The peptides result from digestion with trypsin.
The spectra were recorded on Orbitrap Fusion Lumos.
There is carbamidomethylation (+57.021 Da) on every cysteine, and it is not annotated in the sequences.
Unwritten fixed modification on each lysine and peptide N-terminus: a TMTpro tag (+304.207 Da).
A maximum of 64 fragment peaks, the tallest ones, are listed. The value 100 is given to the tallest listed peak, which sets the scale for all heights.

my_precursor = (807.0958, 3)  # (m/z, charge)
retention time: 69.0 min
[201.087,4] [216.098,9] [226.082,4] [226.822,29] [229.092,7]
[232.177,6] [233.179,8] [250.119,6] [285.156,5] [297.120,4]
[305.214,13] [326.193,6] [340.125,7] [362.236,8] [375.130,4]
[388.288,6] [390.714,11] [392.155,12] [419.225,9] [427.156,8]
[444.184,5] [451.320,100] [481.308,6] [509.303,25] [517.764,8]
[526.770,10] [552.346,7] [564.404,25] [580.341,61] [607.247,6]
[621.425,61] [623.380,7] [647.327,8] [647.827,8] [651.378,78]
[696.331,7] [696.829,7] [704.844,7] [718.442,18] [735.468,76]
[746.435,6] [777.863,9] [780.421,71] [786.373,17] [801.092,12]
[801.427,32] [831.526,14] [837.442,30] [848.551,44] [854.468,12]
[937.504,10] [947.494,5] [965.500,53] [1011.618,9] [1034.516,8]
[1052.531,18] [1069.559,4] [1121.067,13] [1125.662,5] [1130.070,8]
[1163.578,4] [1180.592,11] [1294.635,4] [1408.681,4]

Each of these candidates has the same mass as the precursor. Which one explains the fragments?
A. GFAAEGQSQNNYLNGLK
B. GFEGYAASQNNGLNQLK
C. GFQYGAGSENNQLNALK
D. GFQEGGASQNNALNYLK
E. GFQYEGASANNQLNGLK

(A)

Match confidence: 90%
Peak assignments:
- 201.087: int AE
- 216.098: int QS
- 229.092: int NN
- 285.156: int LNG
- 305.214: intact tag
- 362.236: b1
- 392.155: int NNY
- 444.184: int SQNN
- 451.320: y1
- 481.308: a2
- 509.303: b2
- 552.346: a3
- 564.404: y2
- 580.341: b3
- 621.425: y3
- 623.380: a4
- 651.378: b4
- 718.442: y4-NH3
- 735.468: y4
- 780.421: b5
- 801.092: parent-H2O(3+)
- 801.427: parent-NH3(3+)
- 831.526: y5-NH3
- 837.442: b6
- 848.551: y5
- 937.504: a7
- 947.494: b7-H2O
- 965.500: b7
- 1011.618: y6
- 1034.516: b8-H2O
- 1052.531: b8
- 1125.662: y7
- 1180.592: b9
- 1294.635: b10
- 1408.681: b11